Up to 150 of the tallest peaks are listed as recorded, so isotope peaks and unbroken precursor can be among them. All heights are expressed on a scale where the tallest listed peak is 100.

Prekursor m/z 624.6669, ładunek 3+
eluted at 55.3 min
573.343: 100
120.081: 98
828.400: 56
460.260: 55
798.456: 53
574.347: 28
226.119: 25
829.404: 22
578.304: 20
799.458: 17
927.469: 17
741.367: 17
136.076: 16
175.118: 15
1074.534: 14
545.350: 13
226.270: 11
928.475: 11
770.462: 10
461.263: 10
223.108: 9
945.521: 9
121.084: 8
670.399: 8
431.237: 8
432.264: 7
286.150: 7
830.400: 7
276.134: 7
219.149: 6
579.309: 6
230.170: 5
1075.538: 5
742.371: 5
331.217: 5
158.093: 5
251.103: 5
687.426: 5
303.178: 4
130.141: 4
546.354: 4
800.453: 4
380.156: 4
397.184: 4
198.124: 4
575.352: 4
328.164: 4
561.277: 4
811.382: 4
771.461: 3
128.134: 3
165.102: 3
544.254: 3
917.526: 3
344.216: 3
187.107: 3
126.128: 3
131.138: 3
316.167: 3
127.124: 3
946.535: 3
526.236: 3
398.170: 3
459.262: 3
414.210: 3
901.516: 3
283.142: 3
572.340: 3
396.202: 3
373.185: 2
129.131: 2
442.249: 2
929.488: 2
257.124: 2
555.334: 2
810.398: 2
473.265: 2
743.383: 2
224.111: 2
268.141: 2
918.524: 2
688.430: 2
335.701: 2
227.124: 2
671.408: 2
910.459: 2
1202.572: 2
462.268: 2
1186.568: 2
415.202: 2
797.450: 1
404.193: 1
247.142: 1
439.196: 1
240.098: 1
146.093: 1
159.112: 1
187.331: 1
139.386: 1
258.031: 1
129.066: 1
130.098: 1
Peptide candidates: {"(+229.16)-TELPQFVSYFQQR": "almost certain"}
Elemental formula: C84[13C]4H131N20[15N]O24; Precursor error: +0.4 ppm; Backbone bonds with an ion: 12 of 12; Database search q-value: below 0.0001; From protein: Tubulin--tyrosine ligase-like protein 12 (TTLL12, Q14166); Protein positions: 395-407; Order not fixed by the main ion series: none
Annotated peaks:
175.118	y1 +R
303.178	y2 +Q
431.237	y3 +Q
578.304	y4 +F
741.367	y5 +Y
828.400	y6 +S
927.469	y7 +V
1074.534	y8 +F
331.217	b1 +(+229.16)-T
460.260	b2 +E
573.343	b3 +L
670.399	b4 +P
798.456	b5 +Q
945.521	b6 +F
158.093	y1-NH3
286.150	y2-NH3
414.210	y3-NH3
561.277	y4-NH3
811.382	y6-NH3
442.249	b2-H2O
555.334	b3-H2O
432.264	a2
545.350	a3
770.462	a5
917.526	a6
159.112	internal-VS-CO
187.107	internal-VS
198.124	internal-PQ-CO
219.149	internal-FV-CO
223.108	internal-SY-CO
226.119	internal-PQ
247.142	internal-FV
251.103	internal-SY
257.124	internal-QQ
276.134	internal-QF
373.185	internal-PQF
398.170	internal-SYF
404.193	internal-FQQ
439.196	internal-YFQ
120.081	imm F
136.076	imm Y
230.170	cleaved tag
126.128	tag reporter
127.124	tag reporter
128.134	tag reporter
129.131	tag reporter
130.141	tag reporter
131.138	tag reporter
121.084	imm F iso1
224.111	internal-SY-CO iso1
227.124	internal-PQ iso1
461.263	b2 iso1
462.268	b2 iso2
546.354	a3 iso1
574.347	b3 iso1
575.352	b3 iso2
579.309	y4 iso1
671.408	b4 iso1
742.371	y5 iso1
771.461	a5 iso1
799.458	b5 iso1
829.404	y6 iso1
918.524	a6 iso1
928.475	y7 iso1
1075.538	y8 iso1

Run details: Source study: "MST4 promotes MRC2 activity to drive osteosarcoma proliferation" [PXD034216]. Species of origin: Homo sapiens. Recorded for this sample: strain: SaOS-2; material: osteosarcoma cells; tmt mix: MST4 overexpression and empty vector control, three replicates each. The peptides come from proteins digested with trypsin. Acquisition: HCD on Orbitrap Fusion.